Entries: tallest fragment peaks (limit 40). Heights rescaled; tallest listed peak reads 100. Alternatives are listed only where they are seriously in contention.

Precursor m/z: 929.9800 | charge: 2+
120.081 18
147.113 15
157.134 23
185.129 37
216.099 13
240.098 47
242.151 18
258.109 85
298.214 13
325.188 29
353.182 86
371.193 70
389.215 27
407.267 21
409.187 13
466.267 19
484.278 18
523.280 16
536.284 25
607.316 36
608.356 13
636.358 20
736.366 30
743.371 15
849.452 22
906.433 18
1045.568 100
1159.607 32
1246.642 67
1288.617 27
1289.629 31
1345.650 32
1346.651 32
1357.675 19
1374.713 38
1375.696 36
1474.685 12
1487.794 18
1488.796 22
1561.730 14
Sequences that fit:
* EQLLQ[Deamidated]SNPVLEAFGNAK	0.50
* EQLLQSNPVLEAFGNAK picked at isotope +1	0.45
Assignments (best match): imm. F 120.081, y1 147.113, b2-18 240.098, QL internal 242.151, b2 258.109, b3-18 353.182, b3 371.193, y4 389.215, b4-18 466.267, b4 484.278, y5 536.284, y6 607.316, y7 736.366, y8 849.452, y10 1045.568, y11 1159.607, y12 1246.642, y13-18 1357.675, y13 1375.696

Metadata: The sample originates from Homo sapiens. Recorded for this sample: strain: MCF7; material: cell line. Enzyme: trypsin. Peptides were fragmented with HCD.